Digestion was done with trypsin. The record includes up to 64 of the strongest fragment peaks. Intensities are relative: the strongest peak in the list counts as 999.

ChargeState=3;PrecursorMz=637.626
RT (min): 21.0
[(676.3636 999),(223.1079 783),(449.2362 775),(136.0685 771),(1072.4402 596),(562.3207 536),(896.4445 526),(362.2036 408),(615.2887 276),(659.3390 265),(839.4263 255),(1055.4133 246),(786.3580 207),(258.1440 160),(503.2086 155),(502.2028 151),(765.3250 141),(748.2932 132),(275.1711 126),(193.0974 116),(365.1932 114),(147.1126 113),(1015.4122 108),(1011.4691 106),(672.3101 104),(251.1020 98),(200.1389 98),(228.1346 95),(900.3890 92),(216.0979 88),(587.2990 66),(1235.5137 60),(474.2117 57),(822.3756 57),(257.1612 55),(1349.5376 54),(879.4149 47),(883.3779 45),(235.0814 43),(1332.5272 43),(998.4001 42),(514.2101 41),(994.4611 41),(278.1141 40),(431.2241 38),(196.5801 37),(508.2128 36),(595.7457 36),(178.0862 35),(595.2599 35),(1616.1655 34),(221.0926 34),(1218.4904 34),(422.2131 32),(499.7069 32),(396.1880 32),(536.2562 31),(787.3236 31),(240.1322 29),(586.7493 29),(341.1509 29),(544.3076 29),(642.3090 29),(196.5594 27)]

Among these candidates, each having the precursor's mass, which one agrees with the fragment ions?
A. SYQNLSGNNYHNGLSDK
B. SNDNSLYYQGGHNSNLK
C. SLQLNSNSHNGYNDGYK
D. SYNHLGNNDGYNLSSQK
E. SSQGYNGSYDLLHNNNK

SYNHLGNNDGYNLSSQK, labeled D. Series b and y, matched ions: 2 for A, 1 for B, 1 for C, 20 for D and 1 for E.

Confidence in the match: 0.99
Marked peaks: 147.1126 [y1], 193.0974 [internal GY-CO], 200.1389 [internal NL-CO], 216.0979 [internal SQ], 221.0926 [internal GY], 223.1079 [a2], 228.1346 [internal NL], 251.1020 [b2], 257.1612 [y2-H2O], 258.1440 [y2-NH3], 275.1711 [y2], 278.1141 [internal YN], 362.2036 [y3], 365.1932 [internal NHL], 422.2131 [internal NHLG], 431.2241 [y4-H2O], 449.2362 [y4], 474.2117 [a4], 499.7069 [b9-NH3^2], 502.2028 [b4], 508.2128 [b9^2], 544.3076 [y5-H2O], 562.3207 [y5], 615.2887 [b5], 659.3390 [y6-NH3], 672.3101 [b6], 676.3636 [y6], 786.3580 [b7], 822.3756 [y15-NH3^2], 839.4263 [y7], 879.4149 [y8-NH3], 883.3779 [b8-NH3], 896.4445 [y8], 900.3890 [b8], 994.4611 [y9-NH3], 998.4001 [b9-NH3], 1011.4691 [y9], 1015.4122 [b9], 1055.4133 [b10-NH3], 1072.4402 [b10], 1218.4904 [b11-NH3], 1235.5137 [b11], 1332.5272 [b12-NH3], 1349.5376 [b12]